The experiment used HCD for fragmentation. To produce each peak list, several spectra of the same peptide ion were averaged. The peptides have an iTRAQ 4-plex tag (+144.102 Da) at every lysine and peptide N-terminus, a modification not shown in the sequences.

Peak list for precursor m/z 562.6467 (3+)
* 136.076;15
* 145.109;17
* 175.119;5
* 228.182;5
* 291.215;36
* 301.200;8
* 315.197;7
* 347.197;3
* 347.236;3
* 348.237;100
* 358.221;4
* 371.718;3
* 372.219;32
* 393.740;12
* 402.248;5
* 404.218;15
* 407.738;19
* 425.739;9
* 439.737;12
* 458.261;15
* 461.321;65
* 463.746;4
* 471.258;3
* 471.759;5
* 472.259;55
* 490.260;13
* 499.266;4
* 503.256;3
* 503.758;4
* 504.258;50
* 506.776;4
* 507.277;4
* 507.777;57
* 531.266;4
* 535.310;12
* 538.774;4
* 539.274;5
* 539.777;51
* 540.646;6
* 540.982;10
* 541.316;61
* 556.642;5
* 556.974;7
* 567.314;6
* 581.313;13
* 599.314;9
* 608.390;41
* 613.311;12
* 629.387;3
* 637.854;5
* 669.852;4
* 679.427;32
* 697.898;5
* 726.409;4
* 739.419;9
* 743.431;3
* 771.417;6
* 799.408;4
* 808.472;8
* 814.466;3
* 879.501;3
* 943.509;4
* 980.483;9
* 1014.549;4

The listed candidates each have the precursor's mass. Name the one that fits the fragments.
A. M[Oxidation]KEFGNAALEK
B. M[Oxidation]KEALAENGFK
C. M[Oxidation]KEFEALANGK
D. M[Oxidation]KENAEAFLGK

It is D, M[Oxidation]KENAEAFLGK. Matched b and y ions per candidate: 3 for A, 3 for B, 5 for C and 15 for D.

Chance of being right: 99%
Annotation: 145.109 (cleaved tag) | 291.215 (y1) | 347.197 (b3(2+)) | 348.237 (y2) | 402.248 (internal-KE) | 404.218 (b4(2+)) | 439.737 (b5(2+)) | 461.321 (y3) | 504.258 (b6(2+)) | 531.266 (b7-17(2+)) | 539.777 (b7(2+)) | 541.316 (p-64(3+)) | 556.642 (p-18(3+)) | 556.974 (p-17(3+)) | 608.390 (y4) | 613.311 (b8(2+)) | 629.387 (b3-64) | 669.852 (b9(2+)) | 679.427 (y5) | 697.898 (y10(2+)) | 743.431 (b4-64) | 808.472 (y6) | 814.466 (b5-64) | 879.501 (y7) | 943.509 (b6-64) | 1014.549 (b7-64)